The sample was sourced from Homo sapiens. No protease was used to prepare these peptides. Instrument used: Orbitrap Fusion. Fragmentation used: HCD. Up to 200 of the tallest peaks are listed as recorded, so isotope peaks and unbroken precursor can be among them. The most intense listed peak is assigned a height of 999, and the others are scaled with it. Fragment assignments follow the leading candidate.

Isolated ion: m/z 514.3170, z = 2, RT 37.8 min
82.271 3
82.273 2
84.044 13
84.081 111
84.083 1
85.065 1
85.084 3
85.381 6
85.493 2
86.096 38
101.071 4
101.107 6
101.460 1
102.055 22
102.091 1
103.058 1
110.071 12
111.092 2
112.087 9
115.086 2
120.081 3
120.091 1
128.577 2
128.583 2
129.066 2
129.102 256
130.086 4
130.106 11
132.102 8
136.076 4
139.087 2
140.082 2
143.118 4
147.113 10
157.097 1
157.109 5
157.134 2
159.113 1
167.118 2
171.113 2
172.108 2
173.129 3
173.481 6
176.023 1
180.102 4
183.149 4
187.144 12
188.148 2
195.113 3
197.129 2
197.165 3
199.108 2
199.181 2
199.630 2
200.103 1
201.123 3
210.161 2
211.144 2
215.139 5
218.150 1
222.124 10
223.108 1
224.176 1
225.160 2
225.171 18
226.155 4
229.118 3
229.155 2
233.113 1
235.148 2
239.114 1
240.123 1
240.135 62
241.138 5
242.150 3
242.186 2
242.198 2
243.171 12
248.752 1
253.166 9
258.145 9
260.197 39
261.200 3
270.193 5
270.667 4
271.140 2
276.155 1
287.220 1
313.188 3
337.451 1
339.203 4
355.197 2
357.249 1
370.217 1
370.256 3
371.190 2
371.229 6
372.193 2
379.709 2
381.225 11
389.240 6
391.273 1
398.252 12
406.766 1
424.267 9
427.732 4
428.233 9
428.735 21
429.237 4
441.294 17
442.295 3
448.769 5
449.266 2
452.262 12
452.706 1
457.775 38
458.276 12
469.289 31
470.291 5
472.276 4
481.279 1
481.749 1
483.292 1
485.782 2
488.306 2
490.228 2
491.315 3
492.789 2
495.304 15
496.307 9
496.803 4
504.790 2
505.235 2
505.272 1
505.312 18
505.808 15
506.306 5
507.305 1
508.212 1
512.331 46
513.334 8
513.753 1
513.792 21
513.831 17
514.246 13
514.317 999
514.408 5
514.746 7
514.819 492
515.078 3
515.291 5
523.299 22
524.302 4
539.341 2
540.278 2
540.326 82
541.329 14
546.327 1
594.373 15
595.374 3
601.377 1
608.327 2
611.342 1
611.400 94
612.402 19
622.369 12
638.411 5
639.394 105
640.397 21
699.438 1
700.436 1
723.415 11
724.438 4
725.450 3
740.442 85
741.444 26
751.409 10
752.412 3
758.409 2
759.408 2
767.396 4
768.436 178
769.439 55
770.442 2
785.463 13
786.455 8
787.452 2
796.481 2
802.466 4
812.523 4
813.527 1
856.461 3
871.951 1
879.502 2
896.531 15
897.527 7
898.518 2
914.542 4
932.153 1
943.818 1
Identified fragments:
84.044,immonium E-H2O
84.081,immonium K-NH3
85.084,immonium K-NH3 13C
86.096,immonium L/I
101.071,immonium Q
101.107,immonium K
102.055,immonium E
103.058,immonium E 13C
112.087,immonium R-NH3
132.102,y1
143.118,int. AV-CO
171.113,int. AV
172.108,int. QA-CO
200.103,int. QA
201.123,int. VE-CO
229.118,int. VE
235.148,b4++
240.135,int. EK-H2O
241.138,int. EK-H2O 13C
242.150,int. LQ
242.186,y2-H2O
242.198,a2
243.171,y2-NH3
253.166,b2-NH3
258.145,int. EK
260.197,y2
261.200,y2 13C
270.193,b2
270.667,b5++
271.140,int. QAA
313.188,int. LQA
370.256,a3
371.190,int. AAVE
371.229,y3-H2O
381.225,b3-NH3
389.240,y3
398.252,b3
441.294,a4
442.295,a4 13C
448.769,b8++
452.262,b4-NH3
469.289,b4
470.291,b4 13C
488.306,y4
505.312,precursor-H2O++
512.331,a5
513.334,a5 13C
514.317,precursor++
514.819,precursor++ 13C
523.299,b5-NH3
524.302,b5-NH3 13C
540.326,b5
541.329,b5 13C
611.400,a6
612.402,a6 13C
622.369,b6-NH3
639.394,b6
640.397,b6 13C
740.442,a7
741.444,a7 13C
751.409,b7-NH3
752.412,b7-NH3 13C
768.436,b7
769.439,b7 13C
770.442,b7 13C2
879.502,b8-NH3
896.531,b8
897.527,b8 13C
Top hit: RLQAAVEKL
Probability correct: 99%
Calculated monoisotopic mass: 1026.6186 Da | Precursor mass error: +0.8 ppm | Bond coverage: 7 of 8 | Species: Homo sapiens | Measured neutral mass: 1026.619 Da